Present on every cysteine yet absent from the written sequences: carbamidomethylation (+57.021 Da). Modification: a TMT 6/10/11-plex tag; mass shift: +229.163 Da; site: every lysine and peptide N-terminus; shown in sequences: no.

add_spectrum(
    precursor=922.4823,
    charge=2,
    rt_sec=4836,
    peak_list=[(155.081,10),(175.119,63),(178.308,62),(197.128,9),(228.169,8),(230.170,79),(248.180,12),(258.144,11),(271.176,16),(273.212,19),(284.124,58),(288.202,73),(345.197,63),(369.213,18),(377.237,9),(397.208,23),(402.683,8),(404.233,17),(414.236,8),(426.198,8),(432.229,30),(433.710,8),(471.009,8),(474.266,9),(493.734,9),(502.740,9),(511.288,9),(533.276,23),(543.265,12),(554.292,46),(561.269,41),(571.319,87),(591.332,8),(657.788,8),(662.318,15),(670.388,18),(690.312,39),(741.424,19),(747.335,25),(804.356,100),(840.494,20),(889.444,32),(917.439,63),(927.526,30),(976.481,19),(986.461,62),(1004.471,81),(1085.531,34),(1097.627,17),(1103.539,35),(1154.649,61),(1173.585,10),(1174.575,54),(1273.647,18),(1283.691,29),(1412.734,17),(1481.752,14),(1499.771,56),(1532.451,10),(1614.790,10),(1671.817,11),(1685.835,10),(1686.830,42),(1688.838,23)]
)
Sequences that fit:
#1 DSEEGGLSVAVPGEIR (99%)
Modified residues: only the fixed ones | Chemical formula: C75[13C]4H131N20[15N]O29 | Calculated monoisotopic mass: 1842.9526 Da | Explained intensity: 82% | Bond coverage: 14 of 15 | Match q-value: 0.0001 | Source protein: Glutathione hydrolase 1 proenzyme (Ggt1, Q60928) | Protein positions: 123-138 | Organism: Mus musculus | Precursor neutral mass: 1842.950 Da | Residues the ladder does not order: G13-E14
Labelled peaks:
* 155.081 = int(PG)
* 175.119 = y1
* 197.128 = int(VP)
* 230.170 = tag ion
* 258.144 = int(GLS)
* 271.176 = y2-NH3
* 284.124 = int(PGE)
* 288.202 = y2
* 345.197 = b1
* 397.208 = int(PGEI)
* 404.233 = a2
* 432.229 = b2
* 474.266 = y4
* 533.276 = a3
* 543.265 = b3-H2O
* 554.292 = y5-NH3
* 561.269 = b3
* 571.319 = y5
* 662.318 = a4
* 670.388 = y6
* 690.312 = b4
* 741.424 = y7
* 747.335 = b5
* 804.356 = b6
* 840.494 = y8
* 889.444 = a7
* 917.439 = b7
* 927.526 = y9
* 976.481 = a8
* 986.461 = b8-H2O
* 1004.471 = b8
* 1085.531 = b9-H2O
* 1097.627 = y11
* 1103.539 = b9
* 1154.649 = y12
* 1174.575 = b10
* 1273.647 = b11
* 1283.691 = y13
* 1412.734 = y14
* 1481.752 = y15-H2O
* 1499.771 = y15

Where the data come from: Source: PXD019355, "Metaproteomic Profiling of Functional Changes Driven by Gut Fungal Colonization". This one is from Mus musculus. Experimental condition: material: jejunal tissue. Cleavage enzyme: trypsin. Acquired on Orbitrap Fusion Lumos with HCD.